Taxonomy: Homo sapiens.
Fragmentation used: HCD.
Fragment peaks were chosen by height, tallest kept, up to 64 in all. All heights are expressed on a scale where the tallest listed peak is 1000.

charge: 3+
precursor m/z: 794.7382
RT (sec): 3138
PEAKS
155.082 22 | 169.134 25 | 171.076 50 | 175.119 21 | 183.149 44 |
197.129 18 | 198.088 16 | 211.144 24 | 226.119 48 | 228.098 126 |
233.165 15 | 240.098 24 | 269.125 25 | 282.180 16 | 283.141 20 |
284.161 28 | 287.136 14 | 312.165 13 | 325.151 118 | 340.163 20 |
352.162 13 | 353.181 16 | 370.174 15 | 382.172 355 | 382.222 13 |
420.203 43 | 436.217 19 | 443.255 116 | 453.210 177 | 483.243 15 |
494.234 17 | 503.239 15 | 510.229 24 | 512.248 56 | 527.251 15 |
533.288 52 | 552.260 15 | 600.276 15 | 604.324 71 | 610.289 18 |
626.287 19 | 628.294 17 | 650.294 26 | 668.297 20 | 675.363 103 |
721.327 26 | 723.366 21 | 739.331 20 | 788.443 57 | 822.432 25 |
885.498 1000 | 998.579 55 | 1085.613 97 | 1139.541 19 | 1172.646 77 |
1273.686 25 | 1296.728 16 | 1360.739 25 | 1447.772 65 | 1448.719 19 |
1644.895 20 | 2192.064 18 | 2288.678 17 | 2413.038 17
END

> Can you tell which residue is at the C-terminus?
Arginine [R].

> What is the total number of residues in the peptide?
Residues: 26.

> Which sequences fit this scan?
[Acetyl]-AGGPGAGSAAPVSSTSSLPLAALNMR, fairly confident, 90%

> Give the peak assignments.
y(8) 885.498
b(5) 382.172
b(6) 453.210
b(3) 228.098
b(4) 325.151
y(8)^2 443.255
y(6) 675.363
y(10) 1085.613
y(11) 1172.646
y(5) 604.324
y(14) 1447.772
y(7) 788.443
y(9) 998.579
y(4) 533.288
b(2) 171.076
internal PGA 226.119
internal LP-CO 183.149
y(3) 420.203
internal PVS 284.161
b(10)-H2O 721.327
b(9)-H2O 650.294
y(12) 1273.686
y(16)^2 822.432
internal GGPG 269.125
y(13) 1360.739
internal PV-CO 169.134
internal LP 211.144
b(7) 510.229
internal GP 155.082
y(1) 175.119
internal GPGA 283.141
b(9) 668.297
b(10) 739.331
internal PV 197.129
internal PLA 282.180
internal PGAGS 370.174
internal AGSA 287.136

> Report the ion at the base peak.
m/z 885.498 is due to y(8), that is, the last 8 residues (PLAALNMR), charge 1+.